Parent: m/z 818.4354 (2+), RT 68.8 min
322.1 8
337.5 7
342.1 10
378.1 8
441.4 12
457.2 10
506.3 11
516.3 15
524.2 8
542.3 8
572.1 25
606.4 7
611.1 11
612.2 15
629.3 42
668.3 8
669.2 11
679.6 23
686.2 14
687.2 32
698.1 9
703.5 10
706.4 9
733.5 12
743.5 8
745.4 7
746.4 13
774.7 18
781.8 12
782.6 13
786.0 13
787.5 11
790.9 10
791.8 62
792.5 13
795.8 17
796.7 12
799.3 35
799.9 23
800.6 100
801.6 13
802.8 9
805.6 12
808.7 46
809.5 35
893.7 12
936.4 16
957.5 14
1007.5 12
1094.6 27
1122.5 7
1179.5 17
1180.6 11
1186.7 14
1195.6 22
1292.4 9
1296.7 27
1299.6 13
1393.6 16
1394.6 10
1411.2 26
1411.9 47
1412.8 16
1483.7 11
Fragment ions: {"322.1": "b3-H2O", "337.5": "y3", "441.4": "b4", "524.2": "b5-H2O", "542.3": "b5", "611.1": "b6-H2O", "629.3": "b6", "679.6": "y6", "706.4": "y13++", "743.5": "b7", "792.5": "y7", "893.7": "y8", "957.5": "b9", "1007.5": "y9", "1094.6": "y10", "1186.7": "b11", "1195.6": "y11", "1296.7": "y12", "1299.6": "b12", "1411.9": "y13", "1483.7": "b14"}
Proposed sequence: SHDTTSNTLTQLLAK[Label:13C(6)] 99%
Mods: a heavy SILAC label on K15; Formula: C62[13C]6H116N20O26; Monoisotopic mass: 1634.8571 Da; Precursor error: -0.5 ppm; Cleavages seen: 11 of 14; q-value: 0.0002

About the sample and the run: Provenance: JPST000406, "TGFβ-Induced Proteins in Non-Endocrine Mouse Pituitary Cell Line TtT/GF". The sample comes from Mus musculus. Experimental condition: strain: TtT/GF; material: cultured cells; silac mix: vehicle (light) and TGFβ (heavy); fraction: fraction 14. The protease here was trypsin. Source instrument: LTQ Orbitrap. Fragment m/z values are accurate only to about 0.5.